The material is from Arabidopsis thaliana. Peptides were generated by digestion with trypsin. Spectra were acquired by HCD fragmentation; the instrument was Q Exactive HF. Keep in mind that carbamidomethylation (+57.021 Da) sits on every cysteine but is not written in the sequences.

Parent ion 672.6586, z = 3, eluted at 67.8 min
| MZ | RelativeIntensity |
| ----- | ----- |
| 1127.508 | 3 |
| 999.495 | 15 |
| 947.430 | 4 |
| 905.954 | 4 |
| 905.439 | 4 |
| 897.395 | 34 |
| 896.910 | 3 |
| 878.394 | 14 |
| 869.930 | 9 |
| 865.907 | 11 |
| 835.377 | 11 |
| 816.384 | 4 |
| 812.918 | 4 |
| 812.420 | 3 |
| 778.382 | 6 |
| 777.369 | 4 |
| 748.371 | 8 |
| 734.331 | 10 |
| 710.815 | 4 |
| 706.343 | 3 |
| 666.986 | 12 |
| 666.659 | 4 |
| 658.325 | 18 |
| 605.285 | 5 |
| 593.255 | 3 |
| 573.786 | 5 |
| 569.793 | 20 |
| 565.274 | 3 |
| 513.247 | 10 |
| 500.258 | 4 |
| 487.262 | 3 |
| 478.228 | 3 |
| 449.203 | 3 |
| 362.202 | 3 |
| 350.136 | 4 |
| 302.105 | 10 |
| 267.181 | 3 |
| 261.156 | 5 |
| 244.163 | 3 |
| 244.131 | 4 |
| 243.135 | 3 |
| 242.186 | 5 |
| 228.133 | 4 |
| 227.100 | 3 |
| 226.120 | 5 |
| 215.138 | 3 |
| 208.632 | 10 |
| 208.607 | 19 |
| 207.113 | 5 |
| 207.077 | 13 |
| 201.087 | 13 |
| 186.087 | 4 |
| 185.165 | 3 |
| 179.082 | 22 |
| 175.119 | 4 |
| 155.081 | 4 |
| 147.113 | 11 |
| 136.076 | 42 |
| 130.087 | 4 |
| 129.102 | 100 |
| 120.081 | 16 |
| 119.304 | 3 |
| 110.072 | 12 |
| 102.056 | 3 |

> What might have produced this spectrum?
* (carb)-YADKLEDLKYEENTNK (0.90)

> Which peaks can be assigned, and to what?
| m/z | ion |
|---|---|
| 102.056 | E immonium |
| 129.102 | y1-H2O+ |
| 130.087 | y1-NH3+ |
| 136.076 | Y immonium |
| 147.113 | y1+ |
| 179.082 | a1+ |
| 207.077 | b1+ |
| 215.138 | int. LE-CO |
| 242.186 | int. KL |
| 243.135 | int. LE |
| 244.131 | y2-NH3+ |
| 261.156 | y2+ |
| 362.202 | y3+ |
| 449.203 | y7++ |
| 513.247 | y8++ |
| 569.793 | y9++ |
| 605.285 | y5+ |
| 666.659 | parent-H2O+++ |
| 666.986 | parent-NH3+++ |
| 706.343 | b11++ |
| 734.331 | y6+ |
| 748.371 | y12++ |
| 812.420 | y13++ |
| 812.918 | y13++ M+1 |
| 869.930 | y14++ |
| 878.394 | b7+ |
| 897.395 | y7+ |
| 905.439 | y15++ |

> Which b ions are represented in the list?
b1, b7 and b11.

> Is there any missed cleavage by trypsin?
It contains 2, located after K4 and K9.